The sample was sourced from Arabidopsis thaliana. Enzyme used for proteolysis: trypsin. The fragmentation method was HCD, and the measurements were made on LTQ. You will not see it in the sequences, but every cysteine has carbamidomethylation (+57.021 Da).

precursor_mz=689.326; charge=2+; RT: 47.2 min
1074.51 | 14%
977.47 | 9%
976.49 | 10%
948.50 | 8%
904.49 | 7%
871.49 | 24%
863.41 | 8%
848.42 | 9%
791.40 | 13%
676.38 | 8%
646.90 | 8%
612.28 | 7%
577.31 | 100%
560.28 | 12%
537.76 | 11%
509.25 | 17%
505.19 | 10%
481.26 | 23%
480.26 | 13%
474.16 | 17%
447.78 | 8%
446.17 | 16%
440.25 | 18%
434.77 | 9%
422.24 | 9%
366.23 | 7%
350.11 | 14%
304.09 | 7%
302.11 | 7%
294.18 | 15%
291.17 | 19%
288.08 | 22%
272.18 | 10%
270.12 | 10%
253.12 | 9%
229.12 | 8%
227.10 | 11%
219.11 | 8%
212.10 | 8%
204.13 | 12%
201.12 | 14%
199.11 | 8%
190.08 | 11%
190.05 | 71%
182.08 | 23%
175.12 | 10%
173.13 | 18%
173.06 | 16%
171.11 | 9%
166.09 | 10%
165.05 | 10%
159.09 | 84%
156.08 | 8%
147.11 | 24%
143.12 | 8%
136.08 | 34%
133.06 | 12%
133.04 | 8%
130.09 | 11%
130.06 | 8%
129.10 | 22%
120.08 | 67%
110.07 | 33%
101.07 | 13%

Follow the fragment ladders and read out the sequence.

With a charge of 2+, the precursor at m/z 689.326 amounts to 1376.637 Da as a neutral molecule.

The y series goes from the C-terminus, and its starting value is water plus a proton (19.018):
y1 156.08: +137.06 = H
y2 270.12: +114.04 = N
y4 480.26: +210.14 = a mass that would fit L/I + P
y5 577.31: +97.05 = P
y6 676.38: +99.07 = V
y7 791.40: +115.02 = D
y8 904.49: +113.09 = L/I
The whole peptide (MH+) lies 473.15 above the last y ion, matching unidentified residues

b series (read from the N-terminus; start 1.007, a proton):
b2 173.06: +172.05 = a mass that would fit D + G
b3 288.08: +115.02 = D
b4 474.16: +186.08 = W

Sequence with mass gaps: [172.05]DWLDVP[210.14]NH. L is written for L/I.

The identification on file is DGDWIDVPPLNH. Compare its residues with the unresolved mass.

DG weighs 172.048, for the gap of 172.05.
PL weighs 210.137, for the gap of 210.14.
The whole peptide comes to 1376.636 Da, against 1376.637 measured.

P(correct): 0.99
Matched peaks:
m/z 156.08: y1 +H
m/z 270.12: y2 +N
m/z 480.26: y4 +PL
m/z 577.31: y5 +P
m/z 676.38: y6 +V
m/z 791.40: y7 +D
m/z 904.49: y8 +I
m/z 173.06: b2 +DG
m/z 288.08: b3 +D
m/z 474.16: b4 +W
m/z 560.28: y5-NH3
m/z 446.17: a4
m/z 294.18: internal VPP
m/z 422.24: internal PPLN
m/z 110.07: H immonium
m/z 159.09: W immonium